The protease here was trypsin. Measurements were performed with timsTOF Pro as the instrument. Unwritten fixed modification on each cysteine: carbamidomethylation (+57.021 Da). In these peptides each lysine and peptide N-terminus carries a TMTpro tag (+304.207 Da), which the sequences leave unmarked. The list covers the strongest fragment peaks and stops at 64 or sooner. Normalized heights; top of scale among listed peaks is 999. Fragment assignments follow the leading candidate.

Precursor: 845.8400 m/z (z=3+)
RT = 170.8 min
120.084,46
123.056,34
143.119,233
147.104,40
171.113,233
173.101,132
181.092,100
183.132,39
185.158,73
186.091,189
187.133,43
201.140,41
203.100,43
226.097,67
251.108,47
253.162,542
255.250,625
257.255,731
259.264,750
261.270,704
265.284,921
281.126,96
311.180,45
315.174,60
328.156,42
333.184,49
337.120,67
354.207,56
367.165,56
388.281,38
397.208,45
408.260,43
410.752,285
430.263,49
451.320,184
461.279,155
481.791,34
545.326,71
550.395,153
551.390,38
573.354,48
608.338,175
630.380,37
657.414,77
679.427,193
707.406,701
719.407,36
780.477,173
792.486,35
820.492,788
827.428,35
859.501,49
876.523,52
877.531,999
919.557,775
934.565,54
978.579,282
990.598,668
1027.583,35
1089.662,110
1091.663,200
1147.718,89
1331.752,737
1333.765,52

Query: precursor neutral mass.
2534.498 Da [(m/z − 1.00728) × 3].

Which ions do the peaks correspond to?
451.32 = y(1), 679.43 = y(3), 780.48 = y(4), 877.53 = y(5), 978.58 = y(6), 1091.66 = y(7), 608.34 = b(3), 707.41 = b(4), 820.49 = b(5), 919.56 = b(6), 990.60 = b(7), 1089.66 = b(8), 430.26 = y(5)-H2O²⁺, 408.26 = a(1), 143.12 = int(AV-CO), 171.11 = int(AV)

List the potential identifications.
MTAVLVAVGQGILTPTEVK 0.99

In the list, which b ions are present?
b3, b4, b5, b6, b7 and b8.